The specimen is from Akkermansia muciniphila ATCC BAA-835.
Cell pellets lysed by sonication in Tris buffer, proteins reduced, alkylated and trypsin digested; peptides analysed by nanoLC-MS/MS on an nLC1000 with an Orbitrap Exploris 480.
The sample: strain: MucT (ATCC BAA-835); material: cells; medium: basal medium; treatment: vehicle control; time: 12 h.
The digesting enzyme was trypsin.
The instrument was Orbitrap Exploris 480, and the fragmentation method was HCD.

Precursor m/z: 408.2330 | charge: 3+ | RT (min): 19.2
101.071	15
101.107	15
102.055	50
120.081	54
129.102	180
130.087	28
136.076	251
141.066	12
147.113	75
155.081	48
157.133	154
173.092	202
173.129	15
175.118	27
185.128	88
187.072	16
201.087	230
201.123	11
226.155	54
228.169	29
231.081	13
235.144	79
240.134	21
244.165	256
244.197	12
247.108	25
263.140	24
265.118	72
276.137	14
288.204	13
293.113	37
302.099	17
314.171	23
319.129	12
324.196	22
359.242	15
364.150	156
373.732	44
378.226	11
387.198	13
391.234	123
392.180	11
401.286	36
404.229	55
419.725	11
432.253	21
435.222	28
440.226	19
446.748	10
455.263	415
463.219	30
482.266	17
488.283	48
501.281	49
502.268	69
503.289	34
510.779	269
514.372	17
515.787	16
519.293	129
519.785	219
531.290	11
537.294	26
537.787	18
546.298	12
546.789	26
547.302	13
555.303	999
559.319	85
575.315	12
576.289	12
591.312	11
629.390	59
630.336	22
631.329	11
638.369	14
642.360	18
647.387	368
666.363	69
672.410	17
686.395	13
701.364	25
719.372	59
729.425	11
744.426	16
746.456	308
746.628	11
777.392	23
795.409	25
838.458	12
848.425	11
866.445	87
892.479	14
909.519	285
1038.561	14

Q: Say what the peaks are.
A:
101.071,imm Q
101.107,imm K
102.055,imm E
120.081,imm F
129.102,y1-H2O
130.087,y1-NH3
136.076,imm Y
147.113,y1
157.133,a2
173.092,AE-CO internal
185.128,b2
201.087,AE internal
226.155,y2-H2O
228.169,VK internal
235.144,YV-CO internal
244.165,y2
263.140,YV internal
265.118,EY-CO internal
276.137,QF internal
293.113,EY internal
314.171,b3
324.196,y5^2
364.150,AEY internal
373.732,y6^2
391.234,y3
392.180,EYV internal
404.229,KQF internal
446.748,y7-NH3^2
455.263,y7^2
463.219,AEYV internal
501.281,y4-H2O
502.268,y4-NH3
510.779,y8-H2O^2
519.293,y4
519.785,y8^2
546.298,y9-H2O^2
546.789,y9-NH3^2
555.303,y9^2
647.387,y5
729.425,y6-NH3
746.456,y6
909.519,y7
1038.561,y8

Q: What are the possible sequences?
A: IAEYVKQFPK [secure]

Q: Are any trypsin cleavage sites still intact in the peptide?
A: Number missed: 1, directly after K6.

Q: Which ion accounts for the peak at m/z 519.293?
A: Assignment for m/z 519.293: y4, i.e. the last 4 residues (QFPK), charge 1+.